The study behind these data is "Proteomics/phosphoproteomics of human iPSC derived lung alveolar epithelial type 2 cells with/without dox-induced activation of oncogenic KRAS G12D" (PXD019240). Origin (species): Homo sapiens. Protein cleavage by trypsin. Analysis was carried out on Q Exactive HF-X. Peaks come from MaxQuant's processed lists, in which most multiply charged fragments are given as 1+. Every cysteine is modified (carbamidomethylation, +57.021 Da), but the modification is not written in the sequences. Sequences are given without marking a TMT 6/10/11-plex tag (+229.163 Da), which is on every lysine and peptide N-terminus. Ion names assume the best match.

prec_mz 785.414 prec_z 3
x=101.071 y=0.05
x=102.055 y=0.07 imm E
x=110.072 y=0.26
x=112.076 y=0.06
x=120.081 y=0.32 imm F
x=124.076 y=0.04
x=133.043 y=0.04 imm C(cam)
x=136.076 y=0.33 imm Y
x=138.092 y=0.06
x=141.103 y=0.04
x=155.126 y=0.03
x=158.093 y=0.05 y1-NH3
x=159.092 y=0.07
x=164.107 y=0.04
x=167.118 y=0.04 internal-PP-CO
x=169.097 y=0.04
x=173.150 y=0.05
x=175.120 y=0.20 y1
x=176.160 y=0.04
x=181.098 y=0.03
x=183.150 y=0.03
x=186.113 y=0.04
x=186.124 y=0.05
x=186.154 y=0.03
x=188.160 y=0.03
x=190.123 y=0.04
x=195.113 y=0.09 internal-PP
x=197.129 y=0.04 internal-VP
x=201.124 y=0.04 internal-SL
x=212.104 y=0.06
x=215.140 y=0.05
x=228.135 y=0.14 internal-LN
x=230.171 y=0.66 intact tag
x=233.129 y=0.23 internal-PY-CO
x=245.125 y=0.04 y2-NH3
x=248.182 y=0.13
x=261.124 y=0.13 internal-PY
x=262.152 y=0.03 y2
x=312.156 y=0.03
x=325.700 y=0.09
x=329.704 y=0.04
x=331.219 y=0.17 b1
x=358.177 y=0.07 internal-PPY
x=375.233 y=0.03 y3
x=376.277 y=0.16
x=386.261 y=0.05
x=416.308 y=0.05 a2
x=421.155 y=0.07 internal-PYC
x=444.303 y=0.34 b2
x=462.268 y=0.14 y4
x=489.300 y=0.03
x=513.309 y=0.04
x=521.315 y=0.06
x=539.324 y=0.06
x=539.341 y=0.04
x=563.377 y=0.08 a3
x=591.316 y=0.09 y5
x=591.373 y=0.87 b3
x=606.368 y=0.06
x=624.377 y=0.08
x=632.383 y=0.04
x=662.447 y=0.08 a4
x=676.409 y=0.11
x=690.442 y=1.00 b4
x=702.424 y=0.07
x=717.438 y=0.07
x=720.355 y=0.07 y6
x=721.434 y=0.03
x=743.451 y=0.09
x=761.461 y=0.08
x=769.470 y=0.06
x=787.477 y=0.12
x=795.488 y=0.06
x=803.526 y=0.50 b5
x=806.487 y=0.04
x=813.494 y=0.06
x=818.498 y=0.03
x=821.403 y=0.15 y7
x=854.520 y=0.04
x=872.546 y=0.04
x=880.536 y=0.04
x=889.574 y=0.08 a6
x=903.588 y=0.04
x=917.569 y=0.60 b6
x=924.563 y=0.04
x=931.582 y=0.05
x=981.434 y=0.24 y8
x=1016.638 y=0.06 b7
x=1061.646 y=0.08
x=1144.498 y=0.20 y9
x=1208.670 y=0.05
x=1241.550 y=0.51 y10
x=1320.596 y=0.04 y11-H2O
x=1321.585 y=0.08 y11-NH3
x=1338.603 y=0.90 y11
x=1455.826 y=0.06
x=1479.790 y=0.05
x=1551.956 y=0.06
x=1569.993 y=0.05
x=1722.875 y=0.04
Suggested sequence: TLFVLNVPPYCTEESLSR
Certainty: secure, 99%
PTMs: only the fixed ones; Calculated monoisotopic mass: 2353.2191 Da; Backbone bonds with an ion: 17 of 17; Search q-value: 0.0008; Source protein: Ribosomal RNA-processing protein 7 homolog A (RRP7A, Q9Y3A4); Species: Homo sapiens; Neutral mass: 2353.220 Da; Order not shown by the fragments: none